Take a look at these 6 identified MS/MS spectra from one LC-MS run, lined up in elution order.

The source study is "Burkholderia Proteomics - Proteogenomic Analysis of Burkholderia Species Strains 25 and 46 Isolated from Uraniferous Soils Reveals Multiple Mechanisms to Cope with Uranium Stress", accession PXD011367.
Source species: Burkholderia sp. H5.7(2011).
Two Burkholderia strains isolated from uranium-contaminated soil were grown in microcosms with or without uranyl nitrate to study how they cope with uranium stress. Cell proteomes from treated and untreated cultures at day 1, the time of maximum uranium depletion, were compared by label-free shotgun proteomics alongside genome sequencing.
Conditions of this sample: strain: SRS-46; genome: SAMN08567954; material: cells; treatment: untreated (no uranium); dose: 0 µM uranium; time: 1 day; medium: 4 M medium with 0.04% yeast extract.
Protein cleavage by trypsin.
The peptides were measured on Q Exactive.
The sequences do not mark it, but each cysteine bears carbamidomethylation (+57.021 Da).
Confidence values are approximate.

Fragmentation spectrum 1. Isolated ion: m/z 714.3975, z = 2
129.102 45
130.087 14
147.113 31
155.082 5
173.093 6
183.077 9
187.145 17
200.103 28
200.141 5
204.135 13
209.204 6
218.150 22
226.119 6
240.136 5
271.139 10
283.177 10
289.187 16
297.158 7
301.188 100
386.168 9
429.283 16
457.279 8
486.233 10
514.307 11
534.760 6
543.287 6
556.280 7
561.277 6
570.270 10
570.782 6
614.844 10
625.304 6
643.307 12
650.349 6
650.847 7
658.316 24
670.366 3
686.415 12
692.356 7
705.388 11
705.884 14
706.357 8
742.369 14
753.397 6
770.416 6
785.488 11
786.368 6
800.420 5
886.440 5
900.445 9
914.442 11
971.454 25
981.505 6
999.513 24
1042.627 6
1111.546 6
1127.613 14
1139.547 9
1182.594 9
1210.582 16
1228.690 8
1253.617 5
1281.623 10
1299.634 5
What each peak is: 147.113 (y1); 204.135 (y2); 301.188 (y3); 429.283 (y4); 686.415 (y7); 785.488 (y8); 1042.627 (y10); 1228.690 (y12); 614.844 (y12(2+)); 200.103 (b2); 271.139 (b3); 386.168 (b4); 643.307 (b6); 742.369 (b7); 900.445 (b9); 999.513 (b10); 1127.613 (b11); 129.102 (y1-18); 130.087 (y1-17); 283.177 (y3-18); 670.366 (y13-17(2+)); 183.077 (b2-17); 981.505 (b10-18); 705.388 (p-18(2+)); 705.884 (p-17(2+)); 155.082 (int(PG))
Putative peptide: AQADKEVSAVKPGK
Match confidence: 99%
Backbone bonds with an ion: 10 of 13
Probably mixed in: TIGRDDQQGPAAAK, 2+, precursor 714.37. Ions: 218.150 (y2); 289.187 (y3); 457.279 (y5); 543.287 (b5); 658.316 (b6); 770.416 (y8); 971.454 (b9); 1139.547 (b11); 1210.582 (b12); 1281.623 (b13)

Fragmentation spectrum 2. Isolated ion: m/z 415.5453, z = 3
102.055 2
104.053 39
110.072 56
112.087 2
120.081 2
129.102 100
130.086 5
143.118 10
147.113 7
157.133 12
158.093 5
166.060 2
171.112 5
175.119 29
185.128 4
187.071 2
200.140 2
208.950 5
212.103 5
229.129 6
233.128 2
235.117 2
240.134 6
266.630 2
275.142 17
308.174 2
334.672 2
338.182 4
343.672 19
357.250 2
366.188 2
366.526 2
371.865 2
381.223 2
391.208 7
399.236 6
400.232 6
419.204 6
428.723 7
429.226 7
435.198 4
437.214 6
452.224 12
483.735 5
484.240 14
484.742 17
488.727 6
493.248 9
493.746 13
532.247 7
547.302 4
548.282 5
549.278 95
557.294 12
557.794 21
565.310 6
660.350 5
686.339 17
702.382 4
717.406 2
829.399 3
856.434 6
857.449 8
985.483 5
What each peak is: 175.119 (y1); 338.182 (y2); 452.224 (y3); 549.278 (y4); 275.142 (y4(2+)); 686.339 (y5); 343.672 (y5(2+)); 856.434 (y7); 428.723 (y7(2+)); 985.483 (y8); 493.248 (y8(2+)); 557.294 (y9(2+)); 371.865 (y9(3+)); 158.093 (y1-17); 435.198 (y3-17); 532.247 (y4-17); 266.630 (y4-17(2+)); 484.240 (y8-18(2+)); 548.282 (y9-18(2+)); 143.118 (int(GI-28)); 171.112 (int(GI)); 187.071 (int(EG)); 212.103 (int(PN)); 235.117 (int(HP)); 308.174 (int(GIH)); 437.214 (int(EGIH)); 102.055 (Imm-E); 104.053 (Imm-M); 110.072 (Imm-H); 112.087 (Imm-R-17); 429.226 (y7(2+) iso1); 484.742 (y8-18(2+) iso1)
Putative peptide: MKEGIHPNYR
Match confidence: 99%
Backbone bonds with an ion: 8 of 9; Protein: Large ribosomal subunit protein bL31B (rpmE2, A0A081V4G1)

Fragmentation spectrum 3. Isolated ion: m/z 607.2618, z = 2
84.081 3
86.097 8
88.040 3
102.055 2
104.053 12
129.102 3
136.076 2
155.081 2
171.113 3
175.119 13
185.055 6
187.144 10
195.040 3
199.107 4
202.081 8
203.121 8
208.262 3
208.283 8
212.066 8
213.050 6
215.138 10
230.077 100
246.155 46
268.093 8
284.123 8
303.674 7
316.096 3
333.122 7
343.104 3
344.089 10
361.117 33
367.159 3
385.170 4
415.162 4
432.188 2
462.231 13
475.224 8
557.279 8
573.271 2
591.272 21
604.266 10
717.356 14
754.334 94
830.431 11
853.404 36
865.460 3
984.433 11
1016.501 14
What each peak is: 175.119 (y1); 246.155 (y2); 462.231 (y4); 591.272 (y5); 754.334 (y6); 853.404 (y7); 230.077 (b2); 361.117 (b3); 212.066 (b2-18); 213.050 (b2-17); 343.104 (b3-18); 344.089 (b3-17); 88.040 (a1); 202.081 (a2); 333.122 (a3); 102.055 (Imm-E); 104.053 (Imm-M); 136.076 (Imm-Y)
Putative peptide: DNMVYETDAR
Match confidence: 99%
Backbone bonds with an ion: 7 of 9
Probably mixed in: TPGEIIEGNER, 2+, precursor 607.80. Ions: 199.107 (b2); 385.170 (b4); 475.224 (y4); 604.266 (y5); 717.356 (y6); 830.431 (y7); 1016.501 (y9)

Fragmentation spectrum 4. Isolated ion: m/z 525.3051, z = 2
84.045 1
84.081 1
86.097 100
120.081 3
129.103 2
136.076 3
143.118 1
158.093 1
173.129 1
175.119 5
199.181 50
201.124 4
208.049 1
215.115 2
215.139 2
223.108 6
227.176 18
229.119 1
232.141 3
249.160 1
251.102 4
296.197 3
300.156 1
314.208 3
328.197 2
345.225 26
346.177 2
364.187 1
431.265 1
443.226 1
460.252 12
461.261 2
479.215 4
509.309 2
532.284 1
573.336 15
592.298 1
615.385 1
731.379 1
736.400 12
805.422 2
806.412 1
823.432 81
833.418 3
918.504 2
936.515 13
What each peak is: 175.119 (y1); 232.141 (y2); 345.225 (y3); 460.252 (y4); 573.336 (y5); 736.400 (y6); 823.432 (y7); 936.515 (y8); 227.176 (b2); 314.208 (b3); 158.093 (y1-17); 215.115 (y2-17); 328.197 (y3-17); 443.226 (y4-17); 805.422 (y7-18); 806.412 (y7-17); 918.504 (y8-18); 296.197 (b3-18); 199.181 (a2); 173.129 (int(LS-28)); 201.124 (int(LS)); 223.108 (int(SY-28)); 229.119 (int(ID)); 251.102 (int(SY)); 346.177 (int(LSY-18)); 364.187 (int(LSY)); 479.215 (int(SYID)); 86.097 (Imm-L/I); 136.076 (Imm-Y)
Putative peptide: ILSYIDIGR
Match confidence: 99%
Backbone bonds with an ion: 8 of 8

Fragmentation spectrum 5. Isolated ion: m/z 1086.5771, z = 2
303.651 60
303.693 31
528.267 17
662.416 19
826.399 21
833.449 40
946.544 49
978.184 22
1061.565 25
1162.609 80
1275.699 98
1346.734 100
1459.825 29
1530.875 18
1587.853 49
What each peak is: 833.449 (y8); 946.544 (y9); 1061.565 (y10); 1162.609 (y11); 1275.699 (y12); 1346.734 (y13); 1459.825 (y14); 1530.875 (y15); 1587.853 (y16); 826.399 (b10)
Putative peptide: AAAADGQGALALTDLGNAFGLVR
Match confidence: 90%
Backbone bonds with an ion: 9 of 22

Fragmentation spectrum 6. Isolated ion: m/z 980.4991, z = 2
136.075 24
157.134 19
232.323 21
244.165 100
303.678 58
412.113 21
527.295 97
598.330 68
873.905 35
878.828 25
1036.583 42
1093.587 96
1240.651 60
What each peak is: 244.165 (y2); 527.295 (y4); 598.330 (y5); 1036.583 (y9); 1093.587 (y10); 1240.651 (y11); 157.134 (a2); 136.075 (Imm-Y)
Putative peptide: ALGYADEFGPLLDAPWPK
Match confidence: 90%
Backbone bonds with an ion: 6 of 17; Protein: Leucine--tRNA ligase (leuS, A0ABN5CYG0)